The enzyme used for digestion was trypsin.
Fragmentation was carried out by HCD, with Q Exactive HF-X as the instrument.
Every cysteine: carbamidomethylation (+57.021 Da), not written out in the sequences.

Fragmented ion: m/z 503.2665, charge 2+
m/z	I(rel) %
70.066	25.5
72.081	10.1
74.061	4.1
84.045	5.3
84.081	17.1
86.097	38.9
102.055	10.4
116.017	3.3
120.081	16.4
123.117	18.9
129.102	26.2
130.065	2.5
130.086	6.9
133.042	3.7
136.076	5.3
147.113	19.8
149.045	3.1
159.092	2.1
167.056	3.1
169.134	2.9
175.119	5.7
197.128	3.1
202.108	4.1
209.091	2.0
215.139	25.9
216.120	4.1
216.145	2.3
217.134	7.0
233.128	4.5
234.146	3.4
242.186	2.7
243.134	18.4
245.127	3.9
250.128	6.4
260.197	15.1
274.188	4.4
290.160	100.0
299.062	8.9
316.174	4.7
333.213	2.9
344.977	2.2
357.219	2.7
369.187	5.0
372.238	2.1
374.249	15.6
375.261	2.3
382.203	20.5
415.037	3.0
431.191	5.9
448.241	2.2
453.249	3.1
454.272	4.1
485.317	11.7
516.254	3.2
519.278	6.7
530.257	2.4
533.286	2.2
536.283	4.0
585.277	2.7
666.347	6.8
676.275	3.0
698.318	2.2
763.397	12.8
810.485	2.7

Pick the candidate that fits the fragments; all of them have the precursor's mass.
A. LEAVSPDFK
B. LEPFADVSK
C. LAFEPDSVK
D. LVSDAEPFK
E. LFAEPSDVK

Candidate B, LEPFADVSK. b and y ion matches: 4 for A, 9 for B, 3 for C, 1 for D and 2 for E.

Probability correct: 99%
Fragment assignments: 86.097: immonium L/I, 129.102: y1-H2O+, 215.139: a2+, 70.066: immonium P, 382.203: y7++, 147.113: y1+, 243.134: b2+, 84.081: immonium K-NH3, 120.081: immonium F, 763.397: y7+, 102.055: immonium E, 72.081: immonium V, 130.086: y1-NH3+, 666.347: y6+, 519.278: y5+, 431.191: int PFAD, 84.045: immonium E-H2O, 234.146: y2+, 333.213: y3+, 530.257: int PFADV, 448.241: y4+